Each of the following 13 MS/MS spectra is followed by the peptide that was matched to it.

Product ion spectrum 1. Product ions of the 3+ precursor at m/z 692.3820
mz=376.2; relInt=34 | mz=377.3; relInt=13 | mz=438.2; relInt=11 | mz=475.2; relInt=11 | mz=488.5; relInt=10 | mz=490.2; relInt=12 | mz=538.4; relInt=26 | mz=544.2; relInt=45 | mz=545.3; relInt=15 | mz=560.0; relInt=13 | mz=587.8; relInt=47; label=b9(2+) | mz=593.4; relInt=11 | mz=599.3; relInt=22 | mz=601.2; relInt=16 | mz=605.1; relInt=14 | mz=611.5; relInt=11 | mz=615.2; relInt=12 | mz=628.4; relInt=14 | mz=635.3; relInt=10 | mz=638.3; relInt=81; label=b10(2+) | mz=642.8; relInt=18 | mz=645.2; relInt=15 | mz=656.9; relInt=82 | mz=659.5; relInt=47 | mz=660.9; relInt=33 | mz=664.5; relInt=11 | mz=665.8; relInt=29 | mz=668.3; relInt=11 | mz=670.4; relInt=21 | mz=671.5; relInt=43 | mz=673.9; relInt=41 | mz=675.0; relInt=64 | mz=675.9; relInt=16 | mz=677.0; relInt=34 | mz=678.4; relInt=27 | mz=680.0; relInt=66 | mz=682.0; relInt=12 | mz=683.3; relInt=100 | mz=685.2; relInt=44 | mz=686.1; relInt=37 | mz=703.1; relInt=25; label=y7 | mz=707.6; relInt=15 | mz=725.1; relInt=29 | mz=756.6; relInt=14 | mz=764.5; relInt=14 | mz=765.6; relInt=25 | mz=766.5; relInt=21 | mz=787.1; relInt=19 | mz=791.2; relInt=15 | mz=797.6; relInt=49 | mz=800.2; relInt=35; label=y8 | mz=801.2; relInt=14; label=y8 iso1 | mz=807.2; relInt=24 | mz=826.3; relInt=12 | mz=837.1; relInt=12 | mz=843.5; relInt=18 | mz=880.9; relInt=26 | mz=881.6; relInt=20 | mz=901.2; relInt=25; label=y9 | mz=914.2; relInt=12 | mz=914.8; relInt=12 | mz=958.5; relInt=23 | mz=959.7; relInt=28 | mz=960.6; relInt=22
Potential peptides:
  (tmt)-AEQLGFAEVTPVTGASLR - 0.90

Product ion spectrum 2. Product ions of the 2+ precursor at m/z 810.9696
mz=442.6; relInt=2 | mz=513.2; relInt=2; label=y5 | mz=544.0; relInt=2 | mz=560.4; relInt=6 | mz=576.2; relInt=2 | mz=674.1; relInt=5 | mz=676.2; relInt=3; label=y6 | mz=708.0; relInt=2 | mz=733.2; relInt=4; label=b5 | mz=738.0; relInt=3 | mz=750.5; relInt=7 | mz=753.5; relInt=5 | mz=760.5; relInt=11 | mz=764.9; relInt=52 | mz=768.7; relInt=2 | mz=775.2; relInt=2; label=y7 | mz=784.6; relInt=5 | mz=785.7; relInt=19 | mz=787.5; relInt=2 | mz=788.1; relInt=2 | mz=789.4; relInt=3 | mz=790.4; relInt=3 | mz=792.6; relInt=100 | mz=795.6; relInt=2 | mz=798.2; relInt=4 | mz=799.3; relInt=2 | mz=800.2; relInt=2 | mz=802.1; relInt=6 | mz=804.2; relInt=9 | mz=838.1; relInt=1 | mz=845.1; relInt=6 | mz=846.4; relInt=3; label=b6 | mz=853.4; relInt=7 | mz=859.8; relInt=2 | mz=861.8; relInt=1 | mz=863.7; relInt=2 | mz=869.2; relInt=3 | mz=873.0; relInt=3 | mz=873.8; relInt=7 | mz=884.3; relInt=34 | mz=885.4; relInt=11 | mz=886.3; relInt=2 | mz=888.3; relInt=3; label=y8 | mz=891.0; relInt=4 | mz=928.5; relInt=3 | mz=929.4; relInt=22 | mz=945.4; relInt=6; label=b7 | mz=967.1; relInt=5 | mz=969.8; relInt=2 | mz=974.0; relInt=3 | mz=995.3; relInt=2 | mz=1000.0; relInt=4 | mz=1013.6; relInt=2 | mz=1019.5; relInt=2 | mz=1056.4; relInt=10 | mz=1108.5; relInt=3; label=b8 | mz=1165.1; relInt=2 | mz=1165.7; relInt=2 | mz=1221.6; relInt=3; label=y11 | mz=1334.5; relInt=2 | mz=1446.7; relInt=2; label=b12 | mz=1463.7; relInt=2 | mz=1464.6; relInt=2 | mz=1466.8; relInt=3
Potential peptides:
  (tmt)-GLGFELVYGPAIR - 0.90

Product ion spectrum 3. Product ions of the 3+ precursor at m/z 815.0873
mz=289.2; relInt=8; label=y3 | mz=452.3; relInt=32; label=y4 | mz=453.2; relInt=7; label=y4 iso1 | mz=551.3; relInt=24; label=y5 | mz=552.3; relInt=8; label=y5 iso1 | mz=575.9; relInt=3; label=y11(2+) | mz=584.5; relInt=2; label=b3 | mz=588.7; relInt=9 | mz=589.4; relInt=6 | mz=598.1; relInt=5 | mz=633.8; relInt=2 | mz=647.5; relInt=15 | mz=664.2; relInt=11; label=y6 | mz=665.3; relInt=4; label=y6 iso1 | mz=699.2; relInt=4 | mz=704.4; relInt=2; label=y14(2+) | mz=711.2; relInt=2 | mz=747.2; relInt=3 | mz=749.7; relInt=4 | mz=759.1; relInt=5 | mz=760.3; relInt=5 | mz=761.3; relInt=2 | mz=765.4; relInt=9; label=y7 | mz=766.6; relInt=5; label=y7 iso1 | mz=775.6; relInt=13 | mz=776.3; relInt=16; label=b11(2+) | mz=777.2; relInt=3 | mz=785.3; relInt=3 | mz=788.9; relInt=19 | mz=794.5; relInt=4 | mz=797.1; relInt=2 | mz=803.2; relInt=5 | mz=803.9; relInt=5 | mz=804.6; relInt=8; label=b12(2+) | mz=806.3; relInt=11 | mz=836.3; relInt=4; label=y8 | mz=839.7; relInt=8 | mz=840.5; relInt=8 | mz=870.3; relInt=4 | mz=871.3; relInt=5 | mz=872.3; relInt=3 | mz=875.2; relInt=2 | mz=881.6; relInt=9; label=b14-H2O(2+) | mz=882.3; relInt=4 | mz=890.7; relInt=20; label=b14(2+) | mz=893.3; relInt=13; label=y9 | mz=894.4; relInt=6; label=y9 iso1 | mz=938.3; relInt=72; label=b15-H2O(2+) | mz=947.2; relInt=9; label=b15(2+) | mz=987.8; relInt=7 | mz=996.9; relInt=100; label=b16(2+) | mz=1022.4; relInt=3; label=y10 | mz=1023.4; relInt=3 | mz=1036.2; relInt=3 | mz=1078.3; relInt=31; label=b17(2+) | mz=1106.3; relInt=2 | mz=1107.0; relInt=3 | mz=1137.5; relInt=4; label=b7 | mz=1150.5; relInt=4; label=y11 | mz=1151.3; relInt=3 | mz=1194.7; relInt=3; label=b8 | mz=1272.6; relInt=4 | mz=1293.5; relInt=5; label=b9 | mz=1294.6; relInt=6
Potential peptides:
  (tmt)-LLQYC(cam)ETGVQEGATLVYGGR - 0.99

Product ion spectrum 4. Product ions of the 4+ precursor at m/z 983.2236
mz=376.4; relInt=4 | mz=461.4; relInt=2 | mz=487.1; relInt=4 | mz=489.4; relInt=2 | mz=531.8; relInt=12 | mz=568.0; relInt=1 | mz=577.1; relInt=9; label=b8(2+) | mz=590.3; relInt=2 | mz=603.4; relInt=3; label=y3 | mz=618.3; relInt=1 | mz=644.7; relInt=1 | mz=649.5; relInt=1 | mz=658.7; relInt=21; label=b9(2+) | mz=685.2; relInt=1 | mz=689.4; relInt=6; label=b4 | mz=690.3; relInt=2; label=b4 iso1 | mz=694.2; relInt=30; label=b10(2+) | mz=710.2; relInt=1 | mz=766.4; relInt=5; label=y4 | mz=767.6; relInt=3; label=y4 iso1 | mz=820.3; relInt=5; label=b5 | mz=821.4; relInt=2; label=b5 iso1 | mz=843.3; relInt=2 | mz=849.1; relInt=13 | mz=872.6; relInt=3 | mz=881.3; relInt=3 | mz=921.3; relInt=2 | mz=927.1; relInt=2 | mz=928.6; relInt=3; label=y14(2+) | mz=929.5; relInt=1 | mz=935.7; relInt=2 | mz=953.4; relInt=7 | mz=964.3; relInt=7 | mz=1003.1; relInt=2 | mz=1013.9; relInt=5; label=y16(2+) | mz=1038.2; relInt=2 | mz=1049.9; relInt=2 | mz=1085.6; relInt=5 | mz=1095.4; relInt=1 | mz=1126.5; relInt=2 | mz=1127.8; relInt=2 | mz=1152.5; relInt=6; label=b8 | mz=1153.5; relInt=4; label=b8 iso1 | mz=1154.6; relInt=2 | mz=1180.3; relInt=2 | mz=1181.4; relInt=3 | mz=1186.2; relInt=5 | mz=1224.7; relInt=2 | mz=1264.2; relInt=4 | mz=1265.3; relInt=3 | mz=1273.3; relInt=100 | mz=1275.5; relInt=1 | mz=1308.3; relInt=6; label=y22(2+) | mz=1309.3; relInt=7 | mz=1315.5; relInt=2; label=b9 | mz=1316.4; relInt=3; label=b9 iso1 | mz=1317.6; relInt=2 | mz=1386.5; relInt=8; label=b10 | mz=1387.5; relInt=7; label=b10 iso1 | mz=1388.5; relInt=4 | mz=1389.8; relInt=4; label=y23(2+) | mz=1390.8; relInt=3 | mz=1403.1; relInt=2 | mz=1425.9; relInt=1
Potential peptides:
  (tmt)-SSWVMTC(cam)AYAPSGNYVAC(cam)GGLDNIC(cam)SIYNLK(tmt) - 0.99

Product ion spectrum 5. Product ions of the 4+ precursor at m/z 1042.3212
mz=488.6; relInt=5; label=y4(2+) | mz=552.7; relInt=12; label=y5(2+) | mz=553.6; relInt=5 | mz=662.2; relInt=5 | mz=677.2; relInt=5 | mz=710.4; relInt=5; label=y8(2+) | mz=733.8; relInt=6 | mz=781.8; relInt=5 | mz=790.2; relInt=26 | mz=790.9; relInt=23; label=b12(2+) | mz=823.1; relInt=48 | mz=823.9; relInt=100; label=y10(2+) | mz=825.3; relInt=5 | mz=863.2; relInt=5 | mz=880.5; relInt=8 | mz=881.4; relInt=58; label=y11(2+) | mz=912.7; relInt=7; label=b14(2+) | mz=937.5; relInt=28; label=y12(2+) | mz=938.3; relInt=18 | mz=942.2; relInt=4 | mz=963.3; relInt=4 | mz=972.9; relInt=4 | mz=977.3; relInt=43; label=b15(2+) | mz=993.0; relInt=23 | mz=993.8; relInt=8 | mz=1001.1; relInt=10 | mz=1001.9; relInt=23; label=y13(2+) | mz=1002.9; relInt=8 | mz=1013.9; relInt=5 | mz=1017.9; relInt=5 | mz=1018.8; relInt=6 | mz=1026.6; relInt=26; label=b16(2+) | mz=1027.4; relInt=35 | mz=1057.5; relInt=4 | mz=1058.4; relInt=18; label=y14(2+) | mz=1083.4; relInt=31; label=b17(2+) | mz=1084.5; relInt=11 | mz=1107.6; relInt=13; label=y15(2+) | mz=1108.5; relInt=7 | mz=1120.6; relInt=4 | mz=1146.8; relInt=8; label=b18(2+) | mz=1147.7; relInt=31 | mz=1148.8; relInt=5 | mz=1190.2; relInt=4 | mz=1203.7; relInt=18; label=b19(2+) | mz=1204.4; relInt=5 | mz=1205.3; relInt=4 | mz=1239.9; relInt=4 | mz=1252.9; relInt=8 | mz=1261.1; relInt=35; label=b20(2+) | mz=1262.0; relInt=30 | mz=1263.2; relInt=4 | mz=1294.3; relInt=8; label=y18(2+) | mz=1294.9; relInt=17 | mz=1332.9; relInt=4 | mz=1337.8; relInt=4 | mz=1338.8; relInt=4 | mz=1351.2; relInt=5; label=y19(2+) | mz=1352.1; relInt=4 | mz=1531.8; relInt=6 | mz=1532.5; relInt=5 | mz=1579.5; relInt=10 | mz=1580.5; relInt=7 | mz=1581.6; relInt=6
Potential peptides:
  (tmt)-LTRPGSSYFNLNPFEVLQIDPEVTDEEIK(tmt)K(tmt) - 0.90

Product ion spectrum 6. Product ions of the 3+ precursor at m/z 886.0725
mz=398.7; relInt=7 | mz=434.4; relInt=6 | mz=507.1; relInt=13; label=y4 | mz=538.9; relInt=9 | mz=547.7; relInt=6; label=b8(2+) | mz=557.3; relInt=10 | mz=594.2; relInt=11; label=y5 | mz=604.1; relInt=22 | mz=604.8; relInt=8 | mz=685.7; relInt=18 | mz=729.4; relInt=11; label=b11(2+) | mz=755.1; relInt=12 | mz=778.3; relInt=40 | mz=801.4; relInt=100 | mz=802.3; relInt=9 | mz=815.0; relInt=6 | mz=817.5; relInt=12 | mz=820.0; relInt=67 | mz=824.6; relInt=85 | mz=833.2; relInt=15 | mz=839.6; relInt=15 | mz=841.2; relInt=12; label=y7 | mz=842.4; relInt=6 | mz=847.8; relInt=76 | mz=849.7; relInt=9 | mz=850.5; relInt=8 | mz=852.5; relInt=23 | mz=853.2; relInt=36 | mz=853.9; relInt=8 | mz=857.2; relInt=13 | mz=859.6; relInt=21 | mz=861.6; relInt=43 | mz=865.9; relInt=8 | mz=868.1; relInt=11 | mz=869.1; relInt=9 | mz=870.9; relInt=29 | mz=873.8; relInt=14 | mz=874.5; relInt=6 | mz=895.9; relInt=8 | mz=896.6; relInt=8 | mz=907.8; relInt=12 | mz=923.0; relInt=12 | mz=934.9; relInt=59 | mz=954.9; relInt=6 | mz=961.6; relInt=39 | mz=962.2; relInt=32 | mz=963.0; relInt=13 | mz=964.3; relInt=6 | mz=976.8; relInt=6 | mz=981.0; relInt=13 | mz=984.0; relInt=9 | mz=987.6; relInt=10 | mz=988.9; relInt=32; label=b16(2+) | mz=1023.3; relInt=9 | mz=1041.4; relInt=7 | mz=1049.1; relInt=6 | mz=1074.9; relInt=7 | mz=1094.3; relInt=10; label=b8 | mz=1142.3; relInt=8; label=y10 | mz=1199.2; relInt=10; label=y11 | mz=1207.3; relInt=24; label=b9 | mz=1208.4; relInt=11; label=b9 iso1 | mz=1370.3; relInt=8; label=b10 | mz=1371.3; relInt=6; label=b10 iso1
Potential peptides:
  (tmt)-YSDGDLTLIYSGGDEC(cam)SSGFQR - 0.90

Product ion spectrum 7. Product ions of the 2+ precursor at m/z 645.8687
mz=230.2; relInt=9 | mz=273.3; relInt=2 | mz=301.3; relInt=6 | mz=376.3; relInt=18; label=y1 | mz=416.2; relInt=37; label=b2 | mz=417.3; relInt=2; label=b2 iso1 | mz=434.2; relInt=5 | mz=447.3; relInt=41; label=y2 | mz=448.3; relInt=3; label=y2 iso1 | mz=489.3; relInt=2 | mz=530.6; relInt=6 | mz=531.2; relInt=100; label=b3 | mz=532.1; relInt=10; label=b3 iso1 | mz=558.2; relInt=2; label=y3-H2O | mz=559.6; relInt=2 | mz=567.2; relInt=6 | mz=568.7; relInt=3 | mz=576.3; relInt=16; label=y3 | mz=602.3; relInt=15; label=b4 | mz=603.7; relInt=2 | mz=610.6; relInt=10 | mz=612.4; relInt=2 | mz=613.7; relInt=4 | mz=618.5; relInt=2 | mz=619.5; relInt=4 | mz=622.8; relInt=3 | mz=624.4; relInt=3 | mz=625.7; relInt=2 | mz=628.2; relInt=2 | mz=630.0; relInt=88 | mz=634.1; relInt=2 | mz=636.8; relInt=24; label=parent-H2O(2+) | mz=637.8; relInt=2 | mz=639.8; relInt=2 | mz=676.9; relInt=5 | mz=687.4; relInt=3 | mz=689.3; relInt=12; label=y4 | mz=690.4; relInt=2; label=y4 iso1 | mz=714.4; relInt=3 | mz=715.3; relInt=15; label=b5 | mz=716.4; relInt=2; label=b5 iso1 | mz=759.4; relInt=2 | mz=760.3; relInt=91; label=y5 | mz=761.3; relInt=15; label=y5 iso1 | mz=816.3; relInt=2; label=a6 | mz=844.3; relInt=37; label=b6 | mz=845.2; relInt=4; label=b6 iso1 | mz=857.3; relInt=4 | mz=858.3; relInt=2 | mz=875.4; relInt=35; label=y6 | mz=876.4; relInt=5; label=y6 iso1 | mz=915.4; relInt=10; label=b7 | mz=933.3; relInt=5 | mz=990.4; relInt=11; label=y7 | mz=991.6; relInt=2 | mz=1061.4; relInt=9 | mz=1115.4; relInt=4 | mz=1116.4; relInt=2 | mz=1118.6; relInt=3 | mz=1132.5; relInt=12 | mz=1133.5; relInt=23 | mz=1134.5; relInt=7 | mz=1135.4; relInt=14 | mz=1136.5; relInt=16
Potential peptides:
  (tmt)-ADDALEAK(tmt) - 0.99

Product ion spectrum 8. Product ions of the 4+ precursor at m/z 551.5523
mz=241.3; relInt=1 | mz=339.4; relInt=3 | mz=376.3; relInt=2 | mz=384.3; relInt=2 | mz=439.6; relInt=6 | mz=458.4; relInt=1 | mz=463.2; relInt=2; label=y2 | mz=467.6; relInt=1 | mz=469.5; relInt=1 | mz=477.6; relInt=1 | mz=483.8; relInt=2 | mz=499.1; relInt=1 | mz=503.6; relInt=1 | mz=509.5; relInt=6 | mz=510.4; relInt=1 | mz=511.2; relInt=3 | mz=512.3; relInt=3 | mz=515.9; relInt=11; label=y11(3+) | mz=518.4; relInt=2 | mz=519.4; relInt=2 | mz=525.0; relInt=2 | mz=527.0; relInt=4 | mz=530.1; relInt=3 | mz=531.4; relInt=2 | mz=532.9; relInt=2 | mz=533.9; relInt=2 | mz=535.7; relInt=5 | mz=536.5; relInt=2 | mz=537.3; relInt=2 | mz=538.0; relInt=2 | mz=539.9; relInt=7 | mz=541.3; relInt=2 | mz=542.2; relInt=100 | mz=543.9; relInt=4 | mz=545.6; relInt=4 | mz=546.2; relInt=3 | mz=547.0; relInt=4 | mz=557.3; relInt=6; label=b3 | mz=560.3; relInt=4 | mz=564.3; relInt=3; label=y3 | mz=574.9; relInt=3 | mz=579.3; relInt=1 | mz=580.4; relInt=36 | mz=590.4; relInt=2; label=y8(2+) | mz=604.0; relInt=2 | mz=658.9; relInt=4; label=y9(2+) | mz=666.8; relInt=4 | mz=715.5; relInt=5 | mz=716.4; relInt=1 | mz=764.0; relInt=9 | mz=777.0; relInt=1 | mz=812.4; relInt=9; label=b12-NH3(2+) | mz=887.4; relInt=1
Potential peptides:
  (tmt)-VIDTNDHRPQFSTSK(tmt) - 0.99

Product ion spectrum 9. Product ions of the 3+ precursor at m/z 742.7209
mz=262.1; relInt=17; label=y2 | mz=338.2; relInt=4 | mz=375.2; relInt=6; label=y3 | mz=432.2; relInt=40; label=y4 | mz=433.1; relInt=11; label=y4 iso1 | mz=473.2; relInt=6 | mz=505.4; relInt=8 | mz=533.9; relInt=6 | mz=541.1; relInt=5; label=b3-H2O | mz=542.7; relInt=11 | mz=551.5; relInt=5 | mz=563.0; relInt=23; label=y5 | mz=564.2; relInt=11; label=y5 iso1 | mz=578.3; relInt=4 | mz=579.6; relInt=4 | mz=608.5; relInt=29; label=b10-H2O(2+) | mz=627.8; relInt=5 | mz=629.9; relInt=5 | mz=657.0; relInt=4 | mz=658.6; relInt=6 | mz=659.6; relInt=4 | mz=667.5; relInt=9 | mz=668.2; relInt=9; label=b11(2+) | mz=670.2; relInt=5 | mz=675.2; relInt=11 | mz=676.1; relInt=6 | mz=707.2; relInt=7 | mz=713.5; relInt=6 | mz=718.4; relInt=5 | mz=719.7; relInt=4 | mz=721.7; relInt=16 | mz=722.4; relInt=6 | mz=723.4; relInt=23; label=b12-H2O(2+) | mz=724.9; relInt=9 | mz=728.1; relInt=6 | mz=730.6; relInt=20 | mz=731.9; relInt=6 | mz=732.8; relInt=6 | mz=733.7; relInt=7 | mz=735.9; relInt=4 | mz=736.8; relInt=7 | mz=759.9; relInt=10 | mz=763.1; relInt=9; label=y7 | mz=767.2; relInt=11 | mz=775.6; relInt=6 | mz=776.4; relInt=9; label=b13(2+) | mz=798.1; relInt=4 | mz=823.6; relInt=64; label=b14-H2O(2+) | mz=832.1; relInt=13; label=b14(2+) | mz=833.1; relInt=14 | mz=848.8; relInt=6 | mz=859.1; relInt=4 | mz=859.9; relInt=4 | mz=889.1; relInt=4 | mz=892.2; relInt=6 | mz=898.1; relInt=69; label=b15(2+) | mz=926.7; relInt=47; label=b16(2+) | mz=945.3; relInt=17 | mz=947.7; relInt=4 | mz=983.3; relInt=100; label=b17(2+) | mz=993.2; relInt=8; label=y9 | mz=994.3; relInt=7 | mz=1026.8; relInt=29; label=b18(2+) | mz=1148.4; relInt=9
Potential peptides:
  (tmt)-ESLAQTSSSITESLMGISR - 0.90

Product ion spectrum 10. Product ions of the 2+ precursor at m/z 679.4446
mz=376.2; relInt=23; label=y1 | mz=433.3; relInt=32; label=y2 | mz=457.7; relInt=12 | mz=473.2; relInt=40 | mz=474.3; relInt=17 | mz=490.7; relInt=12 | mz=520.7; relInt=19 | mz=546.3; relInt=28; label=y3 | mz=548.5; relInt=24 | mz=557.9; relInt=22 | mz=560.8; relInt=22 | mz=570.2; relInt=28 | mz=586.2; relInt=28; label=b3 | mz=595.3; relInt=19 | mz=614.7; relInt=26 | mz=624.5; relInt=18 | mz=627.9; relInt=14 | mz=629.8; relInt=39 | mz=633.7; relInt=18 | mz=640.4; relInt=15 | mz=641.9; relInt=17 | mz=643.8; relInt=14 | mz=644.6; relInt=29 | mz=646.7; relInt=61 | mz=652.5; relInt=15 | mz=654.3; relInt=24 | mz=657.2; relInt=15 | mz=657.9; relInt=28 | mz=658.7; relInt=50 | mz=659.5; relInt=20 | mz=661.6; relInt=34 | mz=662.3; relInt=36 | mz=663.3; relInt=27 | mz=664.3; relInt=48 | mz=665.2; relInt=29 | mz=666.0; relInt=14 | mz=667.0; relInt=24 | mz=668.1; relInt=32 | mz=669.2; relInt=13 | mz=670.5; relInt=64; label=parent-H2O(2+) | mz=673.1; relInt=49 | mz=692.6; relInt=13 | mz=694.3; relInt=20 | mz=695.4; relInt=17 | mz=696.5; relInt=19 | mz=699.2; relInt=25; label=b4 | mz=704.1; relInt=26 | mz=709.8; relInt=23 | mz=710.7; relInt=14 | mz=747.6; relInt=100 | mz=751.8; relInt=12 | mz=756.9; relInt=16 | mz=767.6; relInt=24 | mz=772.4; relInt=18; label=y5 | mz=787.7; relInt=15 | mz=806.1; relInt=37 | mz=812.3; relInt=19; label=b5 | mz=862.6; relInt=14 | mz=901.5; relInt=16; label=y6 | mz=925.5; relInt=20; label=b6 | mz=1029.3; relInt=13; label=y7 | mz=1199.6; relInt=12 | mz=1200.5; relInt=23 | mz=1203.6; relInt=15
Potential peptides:
  (tmt)-VQELLLGK(tmt) - 0.99

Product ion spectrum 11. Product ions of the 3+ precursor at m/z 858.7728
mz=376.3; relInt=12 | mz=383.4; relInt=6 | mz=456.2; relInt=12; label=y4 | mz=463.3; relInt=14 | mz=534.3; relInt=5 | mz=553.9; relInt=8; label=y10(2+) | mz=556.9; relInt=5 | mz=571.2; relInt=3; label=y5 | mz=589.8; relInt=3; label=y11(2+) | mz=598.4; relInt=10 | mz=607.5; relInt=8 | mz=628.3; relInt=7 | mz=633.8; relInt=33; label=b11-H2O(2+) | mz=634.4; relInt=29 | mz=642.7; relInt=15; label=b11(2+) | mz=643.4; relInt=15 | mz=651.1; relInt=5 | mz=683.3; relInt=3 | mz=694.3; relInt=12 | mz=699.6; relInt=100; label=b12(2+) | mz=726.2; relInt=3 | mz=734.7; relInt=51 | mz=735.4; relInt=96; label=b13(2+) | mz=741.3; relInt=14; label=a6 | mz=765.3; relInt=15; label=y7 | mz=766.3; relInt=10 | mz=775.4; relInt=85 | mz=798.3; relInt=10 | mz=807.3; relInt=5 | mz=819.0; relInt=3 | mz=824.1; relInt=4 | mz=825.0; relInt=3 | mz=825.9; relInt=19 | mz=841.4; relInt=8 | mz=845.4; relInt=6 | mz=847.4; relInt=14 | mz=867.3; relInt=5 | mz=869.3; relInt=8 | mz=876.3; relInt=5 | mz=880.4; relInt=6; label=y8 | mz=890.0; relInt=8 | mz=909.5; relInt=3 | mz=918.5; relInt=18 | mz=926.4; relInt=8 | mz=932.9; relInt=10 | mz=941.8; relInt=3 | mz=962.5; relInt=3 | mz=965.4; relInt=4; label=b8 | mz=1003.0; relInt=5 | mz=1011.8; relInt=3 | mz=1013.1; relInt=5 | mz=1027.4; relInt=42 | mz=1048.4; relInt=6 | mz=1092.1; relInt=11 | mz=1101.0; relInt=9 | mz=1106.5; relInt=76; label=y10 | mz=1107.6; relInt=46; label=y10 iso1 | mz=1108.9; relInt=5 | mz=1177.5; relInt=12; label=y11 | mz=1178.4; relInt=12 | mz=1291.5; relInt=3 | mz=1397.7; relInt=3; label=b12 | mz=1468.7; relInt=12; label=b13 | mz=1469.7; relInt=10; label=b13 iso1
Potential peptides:
  (tmt)-GAPAQDPVFTALAPEDPPDPSPR - 0.90

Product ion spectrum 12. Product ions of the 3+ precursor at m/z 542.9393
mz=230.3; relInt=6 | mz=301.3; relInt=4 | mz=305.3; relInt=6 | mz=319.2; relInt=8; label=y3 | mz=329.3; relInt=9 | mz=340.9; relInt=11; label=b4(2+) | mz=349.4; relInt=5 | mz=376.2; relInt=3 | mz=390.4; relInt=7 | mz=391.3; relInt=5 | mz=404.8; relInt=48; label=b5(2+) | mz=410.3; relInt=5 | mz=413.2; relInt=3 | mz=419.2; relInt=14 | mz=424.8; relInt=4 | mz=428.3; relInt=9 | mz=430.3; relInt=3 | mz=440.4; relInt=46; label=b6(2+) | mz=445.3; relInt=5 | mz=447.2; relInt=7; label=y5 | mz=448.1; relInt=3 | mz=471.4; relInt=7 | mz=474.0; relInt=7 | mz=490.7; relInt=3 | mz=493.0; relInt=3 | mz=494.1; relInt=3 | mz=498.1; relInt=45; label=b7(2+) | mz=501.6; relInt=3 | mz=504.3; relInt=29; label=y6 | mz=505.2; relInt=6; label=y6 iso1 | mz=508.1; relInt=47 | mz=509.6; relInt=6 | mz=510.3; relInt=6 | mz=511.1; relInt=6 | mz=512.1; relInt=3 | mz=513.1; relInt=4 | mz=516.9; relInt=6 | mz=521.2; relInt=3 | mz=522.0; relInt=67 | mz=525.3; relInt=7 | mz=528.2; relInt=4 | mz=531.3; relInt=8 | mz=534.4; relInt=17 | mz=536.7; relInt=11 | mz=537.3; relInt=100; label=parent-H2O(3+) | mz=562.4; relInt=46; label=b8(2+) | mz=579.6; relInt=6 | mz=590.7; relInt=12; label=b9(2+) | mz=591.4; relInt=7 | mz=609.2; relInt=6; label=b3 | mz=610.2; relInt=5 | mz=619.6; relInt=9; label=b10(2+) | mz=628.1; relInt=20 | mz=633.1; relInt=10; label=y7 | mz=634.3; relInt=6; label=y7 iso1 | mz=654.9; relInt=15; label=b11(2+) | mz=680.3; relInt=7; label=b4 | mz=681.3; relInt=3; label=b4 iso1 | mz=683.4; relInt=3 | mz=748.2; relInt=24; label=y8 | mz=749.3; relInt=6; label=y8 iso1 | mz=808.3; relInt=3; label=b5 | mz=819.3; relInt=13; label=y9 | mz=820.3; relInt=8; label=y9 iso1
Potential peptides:
  (tmt)-HLEAQADEGGAGSR - 0.99

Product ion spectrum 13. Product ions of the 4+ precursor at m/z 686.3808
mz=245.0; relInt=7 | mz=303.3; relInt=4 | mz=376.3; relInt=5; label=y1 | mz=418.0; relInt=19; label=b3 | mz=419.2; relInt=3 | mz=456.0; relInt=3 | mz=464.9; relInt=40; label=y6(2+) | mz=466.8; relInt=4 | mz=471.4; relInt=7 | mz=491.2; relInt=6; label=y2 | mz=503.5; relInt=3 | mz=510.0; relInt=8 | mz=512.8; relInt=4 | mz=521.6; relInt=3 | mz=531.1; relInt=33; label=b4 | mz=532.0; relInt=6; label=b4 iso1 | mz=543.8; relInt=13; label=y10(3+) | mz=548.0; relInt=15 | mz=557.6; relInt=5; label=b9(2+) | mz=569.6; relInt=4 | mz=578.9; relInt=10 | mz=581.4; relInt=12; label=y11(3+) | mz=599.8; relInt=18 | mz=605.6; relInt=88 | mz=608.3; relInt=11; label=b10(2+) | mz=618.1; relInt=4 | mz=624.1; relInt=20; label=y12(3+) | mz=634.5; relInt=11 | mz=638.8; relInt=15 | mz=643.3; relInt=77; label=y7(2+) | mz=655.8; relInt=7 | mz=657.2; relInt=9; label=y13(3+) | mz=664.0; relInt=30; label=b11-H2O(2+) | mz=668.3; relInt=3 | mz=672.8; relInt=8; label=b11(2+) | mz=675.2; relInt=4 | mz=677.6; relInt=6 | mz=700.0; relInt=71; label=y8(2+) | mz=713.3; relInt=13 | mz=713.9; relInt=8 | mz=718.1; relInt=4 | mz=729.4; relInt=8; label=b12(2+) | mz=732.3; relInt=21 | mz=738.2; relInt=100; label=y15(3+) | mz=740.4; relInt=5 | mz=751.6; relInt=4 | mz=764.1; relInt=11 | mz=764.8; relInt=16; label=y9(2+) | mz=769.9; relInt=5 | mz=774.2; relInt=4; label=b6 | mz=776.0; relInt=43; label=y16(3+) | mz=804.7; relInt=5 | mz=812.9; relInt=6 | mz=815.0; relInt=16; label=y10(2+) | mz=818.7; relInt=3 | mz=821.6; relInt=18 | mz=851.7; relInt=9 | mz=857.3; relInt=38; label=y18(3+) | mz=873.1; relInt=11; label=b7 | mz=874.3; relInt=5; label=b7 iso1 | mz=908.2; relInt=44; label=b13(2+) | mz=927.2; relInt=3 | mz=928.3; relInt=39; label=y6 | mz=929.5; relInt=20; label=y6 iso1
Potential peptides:
  (ac)-MDELQDVQLTEIK(tmt)PLLNDK(tmt) - 0.99

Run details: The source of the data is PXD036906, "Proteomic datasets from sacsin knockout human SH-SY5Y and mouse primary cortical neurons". Species sampled: Mus musculus. Lysates acetone precipitated, reduced, alkylated, trypsin digested, TMT labelled and mixed, high pH reversed-phase fractionated into 24 concatenated fractions; nanoLC C18 on Orbitrap Fusion Lumos in SPS-MS3 mode. Digestion protease: trypsin. The fragmentation method was CID. Fragment masses are of low resolution, good to about 0.5 m/z.